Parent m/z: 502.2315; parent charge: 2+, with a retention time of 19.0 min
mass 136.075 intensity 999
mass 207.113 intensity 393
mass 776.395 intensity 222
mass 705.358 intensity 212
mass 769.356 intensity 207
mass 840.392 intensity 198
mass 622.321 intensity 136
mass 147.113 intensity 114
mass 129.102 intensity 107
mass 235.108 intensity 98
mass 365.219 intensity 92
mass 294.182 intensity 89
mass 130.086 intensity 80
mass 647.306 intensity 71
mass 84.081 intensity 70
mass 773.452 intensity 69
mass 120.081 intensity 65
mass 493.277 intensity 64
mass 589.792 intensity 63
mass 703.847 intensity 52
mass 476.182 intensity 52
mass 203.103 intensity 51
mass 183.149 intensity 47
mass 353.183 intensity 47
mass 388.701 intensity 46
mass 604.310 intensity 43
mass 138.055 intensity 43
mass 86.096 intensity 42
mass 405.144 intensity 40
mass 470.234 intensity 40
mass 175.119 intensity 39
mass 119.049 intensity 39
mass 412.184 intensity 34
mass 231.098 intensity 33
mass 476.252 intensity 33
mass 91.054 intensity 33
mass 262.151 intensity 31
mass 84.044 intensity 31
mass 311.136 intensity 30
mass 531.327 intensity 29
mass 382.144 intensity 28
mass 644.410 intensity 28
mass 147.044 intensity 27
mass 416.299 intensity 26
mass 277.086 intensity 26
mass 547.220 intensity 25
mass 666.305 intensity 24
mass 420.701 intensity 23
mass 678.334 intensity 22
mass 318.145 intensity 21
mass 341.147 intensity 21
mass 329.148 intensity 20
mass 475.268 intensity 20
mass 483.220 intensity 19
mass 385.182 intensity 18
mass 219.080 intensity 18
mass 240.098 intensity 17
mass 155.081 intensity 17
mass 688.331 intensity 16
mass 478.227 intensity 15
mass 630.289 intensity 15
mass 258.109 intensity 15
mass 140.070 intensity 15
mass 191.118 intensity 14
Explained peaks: [(147.113, "y1 +K"), (294.182, "y2 +F"), (365.219, "y3 +A"), (493.277, "y4 +Q"), (622.321, "y5 +Q(deam)"), (769.356, "y6 +M(ox)"), (385.182, "y6 2+"), (840.392, "y7 +A"), (420.701, "y7 2+"), (235.108, "b2 +YA"), (382.144, "b3 +M(ox)"), (129.102, "y1-H2O"), (130.086, "y1-NH3"), (475.268, "y4-H2O"), (476.252, "y4-NH3"), (705.358, "y6-CH4SO"), (353.183, "y6-CH4SO 2+"), (776.395, "y7-CH4SO"), (388.701, "y7-CH4SO 2+"), (412.184, "y7-NH3 2+"), (318.145, "b3-CH4SO"), (207.113, "a2"), (470.234, "p-CH4SO 2+"), (219.080, "internal AM(ox)"), (258.109, "internal Q(deam)Q"), (277.086, "internal M(ox)Q(deam)"), (329.148, "internal Q(deam)QA"), (405.144, "internal M(ox)Q(deam)Q"), (476.182, "internal AM(ox)Q(deam)Q"), (84.044, "immonium Q-NH3"), (84.081, "immonium K-NH3"), (120.081, "immonium F"), (136.075, "immonium Y")]
Ranking:
- YAM(ox)Q(deam)QAFK (very strong)
Elemental formula: C45H66N10O14S
Theoretical neutral mass: 1002.4481 Da
Error: +0.4 ppm
Cleavages seen: 7 of 7
Order not fixed by the main ion series: none

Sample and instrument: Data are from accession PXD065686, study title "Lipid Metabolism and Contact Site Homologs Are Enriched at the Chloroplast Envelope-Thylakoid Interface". The sample originates from Lathyrus oleraceus. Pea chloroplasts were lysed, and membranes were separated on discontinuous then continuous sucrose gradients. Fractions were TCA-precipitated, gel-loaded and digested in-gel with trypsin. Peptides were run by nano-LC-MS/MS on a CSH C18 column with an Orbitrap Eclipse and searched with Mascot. Conditions of this sample: material: chloroplast membrane fraction; extract: sucrose gradient membrane fraction, in-gel tryptic digest. The peptides result from digestion with trypsin. Mass spectrometer used: Orbitrap Eclipse.